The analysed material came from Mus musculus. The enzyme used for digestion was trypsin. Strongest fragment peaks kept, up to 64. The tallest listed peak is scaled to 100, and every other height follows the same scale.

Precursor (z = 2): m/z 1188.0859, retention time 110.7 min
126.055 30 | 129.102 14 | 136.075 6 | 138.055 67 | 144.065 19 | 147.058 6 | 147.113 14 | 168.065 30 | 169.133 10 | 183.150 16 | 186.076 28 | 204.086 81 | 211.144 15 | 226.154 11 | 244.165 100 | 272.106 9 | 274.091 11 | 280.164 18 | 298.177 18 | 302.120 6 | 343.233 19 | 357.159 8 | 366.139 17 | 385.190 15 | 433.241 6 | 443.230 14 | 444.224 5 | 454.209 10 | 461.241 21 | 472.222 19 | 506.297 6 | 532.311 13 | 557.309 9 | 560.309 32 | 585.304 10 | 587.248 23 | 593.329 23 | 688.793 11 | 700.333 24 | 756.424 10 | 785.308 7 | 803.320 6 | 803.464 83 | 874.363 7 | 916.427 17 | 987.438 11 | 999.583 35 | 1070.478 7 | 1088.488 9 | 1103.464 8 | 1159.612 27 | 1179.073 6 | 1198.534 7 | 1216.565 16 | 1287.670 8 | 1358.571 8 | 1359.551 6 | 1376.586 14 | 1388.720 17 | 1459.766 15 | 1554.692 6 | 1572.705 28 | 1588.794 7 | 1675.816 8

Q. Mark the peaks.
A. 244.165 y2, 803.464 y7, 999.583 y9, 560.309 internal PLSYV, 1572.705 b14, 1159.612 y10, 700.333 b6, 587.248 internal PC(+71.04)SLD, 593.329 y5, 461.241 internal PLSY, 343.233 y3, 472.222 b4, 280.164 internal PLS-H2O, 298.177 internal PLS, 1388.720 y12, 183.150 a2, 1216.565 b11, 385.190 b3, 1459.766 y13, 211.144 b2, 1376.586 b12, 129.102 y1-H2O, 147.113 y1, 987.438 b9, 226.154 y2-H2O, 454.209 b4-H2O, 585.304 b5, 557.309 a5, 272.106 internal PC(+71.04), 1088.488 b10, 1358.571 b12-H2O, 1287.670 y11, 357.159 internal C(+57.02)PV, 1675.816 y15, 1070.478 b10-H2O, 1588.794 y14, 1198.534 b11-H2O, 1359.551 b12-NH3, 136.075 immonium Y, 1179.073 p-H2O²⁺, 506.297 y4, 1554.692 b14-H2O, 444.224 a4

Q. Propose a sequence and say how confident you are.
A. LPC(+71.04)SLDSEATQC(+57.02)PVPLSYVPK
How sure: probable, 85%

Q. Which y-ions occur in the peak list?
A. y1, y2, y3, y4, y5, y7, y9, y10, y11, y12, y13, y14 and y15.

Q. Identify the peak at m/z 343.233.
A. The ion at m/z 343.233 is y3, corresponding to the last 3 residues (VPK), charge 1+.

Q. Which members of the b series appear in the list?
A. b2, b3, b4, b5, b6, b9, b10, b11, b12 and b14.